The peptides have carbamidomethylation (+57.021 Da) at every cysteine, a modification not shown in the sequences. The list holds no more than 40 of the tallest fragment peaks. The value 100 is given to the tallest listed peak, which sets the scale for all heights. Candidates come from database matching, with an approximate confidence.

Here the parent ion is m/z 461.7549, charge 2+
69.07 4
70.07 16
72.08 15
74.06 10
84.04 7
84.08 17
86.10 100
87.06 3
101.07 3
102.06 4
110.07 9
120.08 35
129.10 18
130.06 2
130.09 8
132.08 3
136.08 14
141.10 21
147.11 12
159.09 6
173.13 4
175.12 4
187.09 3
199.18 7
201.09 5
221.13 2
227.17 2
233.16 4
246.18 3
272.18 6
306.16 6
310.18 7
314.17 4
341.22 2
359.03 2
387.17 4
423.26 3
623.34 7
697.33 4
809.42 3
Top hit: IWAELYK 99%
Modified residues: none
Calculated monoisotopic mass: 921.4960 Da
Mass error: -0.8 ppm
Matched intensity: 58%
Bond coverage: 5 of 6
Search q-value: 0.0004
Protein: Nucleolar GTP-binding protein 2 (PF3D7_1423000, Q8ILM2)
Location: 204-210
Order not fixed by the main ion series: A3-E4
What each peak is:
y1 147.11
y2 310.18
y3 423.26
y5 623.34
y6 809.42
y1-H2O 129.10
y1-NH3 130.09
a2 272.18
int. AE 201.09
int. AEL 314.17
int. WAE 387.17
E-H2O immonium 84.04
K-NH3 immonium 84.08
L/I immonium 86.10
E immonium 102.06
Y immonium 136.08
W immonium 159.09

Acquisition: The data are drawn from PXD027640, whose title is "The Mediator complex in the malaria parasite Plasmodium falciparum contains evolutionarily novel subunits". Sample: Plasmodium falciparum 3D7. Sample details: strain: 3D7; genotype: PfMed31 HA-tagged; treatment: bait: PfMed31-HA. Enzyme: trypsin. The experiment used Q Exactive as its mass spectrometer.